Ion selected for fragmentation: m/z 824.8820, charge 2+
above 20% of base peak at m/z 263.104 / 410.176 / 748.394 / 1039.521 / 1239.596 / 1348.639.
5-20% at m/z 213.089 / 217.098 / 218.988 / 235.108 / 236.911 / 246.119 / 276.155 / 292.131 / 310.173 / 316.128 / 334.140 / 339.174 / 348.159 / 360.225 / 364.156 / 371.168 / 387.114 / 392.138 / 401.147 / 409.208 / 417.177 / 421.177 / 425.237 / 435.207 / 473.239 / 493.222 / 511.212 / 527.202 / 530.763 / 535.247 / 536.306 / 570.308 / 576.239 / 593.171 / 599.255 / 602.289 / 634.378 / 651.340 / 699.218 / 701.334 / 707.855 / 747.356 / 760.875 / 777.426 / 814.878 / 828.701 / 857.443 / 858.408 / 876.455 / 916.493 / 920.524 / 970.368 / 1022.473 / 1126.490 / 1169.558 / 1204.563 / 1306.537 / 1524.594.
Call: FDFAEYQPDLFEK, probability 0.99
Formula: C79H105N15O24
Monoisotopic mass: 1647.7457 Da
Error: +2.3 ppm
Share of listed intensity explained: 42%
Bonds covered: 8 of 12
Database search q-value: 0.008
Peak annotations: 235.108: a2, 263.104: b2, 276.155: y2, 334.140: internal DFA, 348.159: internal FAE, 364.156: internal AEY, 410.176: b3, 421.177: internal EYQ, 536.306: y4, 602.289: internal PDLFE, 651.340: y5, 748.394: y6, 876.455: y7, 1022.473: y8-NH3, 1039.521: y8, 1239.596: y10

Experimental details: The specimen is from Rattus norvegicus. Proteins were subjected to digestion with trypsin. The experiment used impact II as its mass spectrometer.